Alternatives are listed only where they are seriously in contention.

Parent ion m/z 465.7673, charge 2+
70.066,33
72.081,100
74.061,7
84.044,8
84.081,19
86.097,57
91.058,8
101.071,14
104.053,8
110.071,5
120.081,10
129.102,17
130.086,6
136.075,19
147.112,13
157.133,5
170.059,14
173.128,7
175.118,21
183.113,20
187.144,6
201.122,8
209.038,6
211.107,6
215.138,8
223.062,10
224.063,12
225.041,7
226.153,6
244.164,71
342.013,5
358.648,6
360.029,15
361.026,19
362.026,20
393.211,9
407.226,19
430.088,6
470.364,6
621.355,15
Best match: (pyro)-QVVTLYPK (99%)
Monoisotopic mass: 929.5222 Da
Bond coverage: 5 of 7
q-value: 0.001
Taxon: Nitrospira moscoviensis
Measured neutral mass: 929.520 Da
Order not shown by the fragments: Q1-V2, T4-L5
Identified fragments:
70.066,imm(P)
72.081,imm(V)
74.061,imm(T)
84.044,a1
84.081,imm(K-NH3)
86.097,imm(L/I)
101.071,imm(Q)
129.102,y1-H2O
130.086,y1-NH3
136.075,imm(Y)
147.112,y1
173.128,internal-VT-CO
183.113,a2
187.144,internal-TL-CO
201.122,internal-VT
211.107,b2
215.138,internal-TL
226.153,y2-H2O
244.164,y2
393.211,b4-H2O
407.226,y3
621.355,y5

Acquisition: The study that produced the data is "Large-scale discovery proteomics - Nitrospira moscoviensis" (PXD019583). Species: Nitrospira moscoviensis. Sample details: run type: fraction series; strain: M-1; genome: NZ_CP011801.1; material: cells; medium: NOB mineral salts medium with nitrite; setting: membrane bioreactor, steady state; extract: soluble protein fraction, high pH reversed-phase fractionated; fraction: high pH fraction 3. Cleavage enzyme: trypsin. Spectra were acquired on Q Exactive.